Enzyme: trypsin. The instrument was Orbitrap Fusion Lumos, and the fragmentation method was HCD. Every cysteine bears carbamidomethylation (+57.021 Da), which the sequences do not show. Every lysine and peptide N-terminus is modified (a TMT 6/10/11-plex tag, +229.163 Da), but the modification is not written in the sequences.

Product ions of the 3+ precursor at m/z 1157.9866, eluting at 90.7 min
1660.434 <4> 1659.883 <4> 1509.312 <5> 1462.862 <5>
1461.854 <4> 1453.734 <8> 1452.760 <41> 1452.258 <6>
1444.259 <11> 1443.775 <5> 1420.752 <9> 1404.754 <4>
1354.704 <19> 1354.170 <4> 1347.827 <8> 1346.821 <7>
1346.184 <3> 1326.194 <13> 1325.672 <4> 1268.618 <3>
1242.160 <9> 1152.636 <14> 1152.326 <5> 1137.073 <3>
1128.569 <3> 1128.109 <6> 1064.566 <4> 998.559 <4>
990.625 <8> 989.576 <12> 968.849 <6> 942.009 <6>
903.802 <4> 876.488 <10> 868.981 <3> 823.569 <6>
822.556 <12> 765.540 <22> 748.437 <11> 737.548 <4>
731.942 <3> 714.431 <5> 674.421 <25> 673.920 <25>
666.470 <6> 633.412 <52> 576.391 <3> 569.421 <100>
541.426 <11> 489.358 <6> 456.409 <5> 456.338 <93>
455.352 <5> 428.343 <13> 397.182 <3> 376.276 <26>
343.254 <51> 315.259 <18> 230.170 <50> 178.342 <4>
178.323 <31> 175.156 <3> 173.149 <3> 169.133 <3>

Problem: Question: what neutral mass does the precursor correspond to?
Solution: 3470.938 Da, found by subtracting 1.00728 from the m/z and multiplying the difference by 3.

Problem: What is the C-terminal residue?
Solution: Lysine (K)

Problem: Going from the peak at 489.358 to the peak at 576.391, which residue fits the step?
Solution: Gap: 87.033 | Match: serine (S) | Residue mass: 87.032

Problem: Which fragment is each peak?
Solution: y1 +K 376.276; y2 +I 489.358; y3 +S 576.391; y4 +G 633.412; y5 +D 748.437; y6 +Q 876.488; y7 +L 989.576; y8^2 +K 673.920; y9 +D 1461.854; y23^2 1452.258; b1 +L 343.254; b2 +I 456.338; b3 +L 569.421; b4 +P 666.470; b5 +V 765.540; b6 +G 822.556; b12 1346.821; y23-NH3^2 1443.775; a1 315.259; a2 428.343; a3 541.426; a5 737.548; precursor-NH3^3 1152.326; int. PAGGN 397.182; int. DKLQ 714.431; intact tag 230.170; y8^2 isotope 674.421; b12 isotope 1347.827; y9 isotope 1462.862

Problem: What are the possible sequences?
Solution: LILPVGPAGGNQMLEQYDKLQDGSIK (99%)

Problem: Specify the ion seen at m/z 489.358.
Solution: Ion: y2. m/z: 489.358. Corresponds to the last 2 residues (IK), charge 1+.